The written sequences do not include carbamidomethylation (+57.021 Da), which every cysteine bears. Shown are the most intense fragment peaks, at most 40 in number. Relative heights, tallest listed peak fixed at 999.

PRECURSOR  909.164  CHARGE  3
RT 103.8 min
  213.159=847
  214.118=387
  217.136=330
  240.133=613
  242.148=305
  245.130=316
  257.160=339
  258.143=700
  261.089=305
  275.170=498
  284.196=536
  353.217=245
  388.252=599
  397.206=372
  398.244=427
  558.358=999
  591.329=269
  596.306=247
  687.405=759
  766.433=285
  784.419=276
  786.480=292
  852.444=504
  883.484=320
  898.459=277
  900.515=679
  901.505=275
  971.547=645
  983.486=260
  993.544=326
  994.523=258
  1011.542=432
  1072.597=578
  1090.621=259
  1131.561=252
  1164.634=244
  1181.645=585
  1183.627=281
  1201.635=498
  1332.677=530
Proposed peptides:
1) IVANPGTLTGSIGVIMETANVEGLLQK (99%)
Molecular formula: C119H205N31O39S; Intensity explained: 76%; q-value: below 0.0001; From protein: Putative Peptidase S49, signal peptide peptidase SppA (NITMOv2_0360, A0A0K2G741); Residues: 134-160; Organism: Nitrospira moscoviensis; Neutral mass: 2724.470 Da; Residues whose order the peaks leave open: I1-V2, P5-L8, T9-S11, I12-G13, V14-I15, N20-V21, G23-L24, Q26-K27
Labelled peaks:
- y5, 558.358
- b2, 213.159
- y6, 687.405
- y2-NH3, 258.143
- y8, 900.515
- y9, 971.547
- y3, 388.252
- b13, 1181.645
- y10, 1072.597
- b3, 284.196
- y12, 1332.677
- y2, 275.170
- y11, 1201.635
- b11, 1011.542
- b4, 398.244
- int(NV), 214.118
- y2-H2O, 257.160
- int(IM-CO), 217.136
- b11-H2O, 993.544
- y8-NH3, 883.484
- int(IM), 245.130
- int(LQ), 242.148
- int(ME), 261.089
- b8, 766.433
- y11-H2O, 1183.627
- b11-NH3, 994.523
- y23++, 1164.634

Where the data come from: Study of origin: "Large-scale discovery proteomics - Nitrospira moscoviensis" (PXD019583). Taxon: Nitrospira moscoviensis. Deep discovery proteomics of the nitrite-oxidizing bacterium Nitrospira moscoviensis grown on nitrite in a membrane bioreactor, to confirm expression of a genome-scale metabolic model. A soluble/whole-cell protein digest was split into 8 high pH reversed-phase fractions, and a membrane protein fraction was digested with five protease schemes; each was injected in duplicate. The digest was prepared with trypsin. The mass spectrometer used for acquisition was Q Exactive.